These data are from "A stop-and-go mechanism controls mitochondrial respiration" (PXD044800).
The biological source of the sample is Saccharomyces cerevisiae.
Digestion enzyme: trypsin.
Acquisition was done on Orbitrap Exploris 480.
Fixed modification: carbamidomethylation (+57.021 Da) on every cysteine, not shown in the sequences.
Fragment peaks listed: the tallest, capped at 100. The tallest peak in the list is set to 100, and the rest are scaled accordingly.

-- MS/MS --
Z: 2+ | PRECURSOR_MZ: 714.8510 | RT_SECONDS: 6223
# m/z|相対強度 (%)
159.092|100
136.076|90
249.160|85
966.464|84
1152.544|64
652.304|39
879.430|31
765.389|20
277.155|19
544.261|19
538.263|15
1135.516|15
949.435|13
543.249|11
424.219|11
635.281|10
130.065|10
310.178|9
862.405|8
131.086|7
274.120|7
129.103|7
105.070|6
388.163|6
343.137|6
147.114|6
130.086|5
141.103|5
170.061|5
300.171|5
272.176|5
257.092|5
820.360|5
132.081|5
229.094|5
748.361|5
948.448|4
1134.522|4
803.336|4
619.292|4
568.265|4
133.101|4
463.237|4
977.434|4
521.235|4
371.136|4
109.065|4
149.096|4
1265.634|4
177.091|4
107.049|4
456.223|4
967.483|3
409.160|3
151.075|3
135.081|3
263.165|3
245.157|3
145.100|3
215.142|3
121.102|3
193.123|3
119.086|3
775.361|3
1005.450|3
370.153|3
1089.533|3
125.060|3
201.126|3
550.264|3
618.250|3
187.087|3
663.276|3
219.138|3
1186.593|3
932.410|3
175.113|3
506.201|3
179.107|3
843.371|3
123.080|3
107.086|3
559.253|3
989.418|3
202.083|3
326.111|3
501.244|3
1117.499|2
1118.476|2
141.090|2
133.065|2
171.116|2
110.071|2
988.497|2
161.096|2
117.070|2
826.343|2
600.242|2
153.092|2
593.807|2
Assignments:
  147.114 y1
  310.178 y2
  424.219 y3
  538.263 y4
  652.304 y5
  765.389 y6
  879.430 y7
  966.464 y8
  1152.544 y9
  1265.634 y10
  277.155 b2
  463.237 b3
  550.264 b4
  129.103 y1-H2O
  130.086 y1-NH3
  521.235 y4-NH3
  635.281 y5-NH3
  748.361 y6-NH3
  862.405 y7-NH3
  948.448 y8-H2O
  949.435 y8-NH3
  1134.522 y9-H2O
  1135.516 y9-NH3
  568.265 y9-NH3++
  249.160 a2
  202.083 int. SN
  229.094 int. NN
  272.176 int. LW-CO
  274.120 int. WS
  300.171 int. LW
  343.137 int. NNN
  370.153 int. WSN-H2O
  388.163 int. WSN
  456.223 int. NINN
  501.244 int. LWSN
  506.201 int. NNNY
  136.076 imm Y
  159.092 imm W
Candidates:
1) YLWSNINNNYK [confident, 99%]
Modified residues: none | Formula: C66H93N17O19 | Precursor error: +2.9 ppm | Share of listed intensity explained: 76% | Cleavages seen: 10 of 10 | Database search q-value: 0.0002 | From protein: Small ribosomal subunit protein uS3m (VAR1, P02381) | Precursor neutral mass: 1427.687 Da